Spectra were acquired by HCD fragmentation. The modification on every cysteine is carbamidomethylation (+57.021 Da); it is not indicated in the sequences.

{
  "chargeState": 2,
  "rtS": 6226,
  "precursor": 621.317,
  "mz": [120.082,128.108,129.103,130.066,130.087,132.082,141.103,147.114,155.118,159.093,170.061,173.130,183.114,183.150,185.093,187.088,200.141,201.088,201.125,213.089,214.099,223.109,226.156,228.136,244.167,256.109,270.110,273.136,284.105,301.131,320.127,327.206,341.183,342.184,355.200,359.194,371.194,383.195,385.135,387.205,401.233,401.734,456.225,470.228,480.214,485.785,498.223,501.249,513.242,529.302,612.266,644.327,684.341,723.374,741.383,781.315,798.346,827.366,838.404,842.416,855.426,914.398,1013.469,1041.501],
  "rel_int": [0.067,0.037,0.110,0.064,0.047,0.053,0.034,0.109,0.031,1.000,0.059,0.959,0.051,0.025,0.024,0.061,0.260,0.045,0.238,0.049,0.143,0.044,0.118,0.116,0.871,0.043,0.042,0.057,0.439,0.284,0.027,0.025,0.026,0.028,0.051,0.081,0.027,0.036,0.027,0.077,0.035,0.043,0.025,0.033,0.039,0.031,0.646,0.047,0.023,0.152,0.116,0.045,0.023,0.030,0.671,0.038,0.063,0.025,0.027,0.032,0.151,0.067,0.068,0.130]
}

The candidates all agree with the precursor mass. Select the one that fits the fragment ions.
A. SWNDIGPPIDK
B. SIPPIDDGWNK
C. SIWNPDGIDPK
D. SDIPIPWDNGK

C, namely SIWNPDGIDPK.

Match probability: 0.99
Ions assigned: 129.103 -> y1-H2O | 130.087 -> y1-NH3 | 147.114 -> y1 | 159.093 -> immonium W | 173.130 -> a2 | 183.114 -> b2-H2O | 185.093 -> int PD-CO | 201.125 -> b2 | 213.089 -> int PD | 226.156 -> y2-H2O | 244.167 -> y2 | 270.110 -> int PDG | 273.136 -> int WN-CO | 301.131 -> int WN | 341.183 -> y3-H2O | 359.194 -> y3 | 371.194 -> y7++ | 383.195 -> int PDGI | 387.205 -> b3 | 498.223 -> int PDGID | 501.249 -> b4 | 529.302 -> y5 | 644.327 -> y6 | 723.374 -> y7-H2O | 741.383 -> y7 | 838.404 -> y8-NH3 | 855.426 -> y8 | 1041.501 -> y9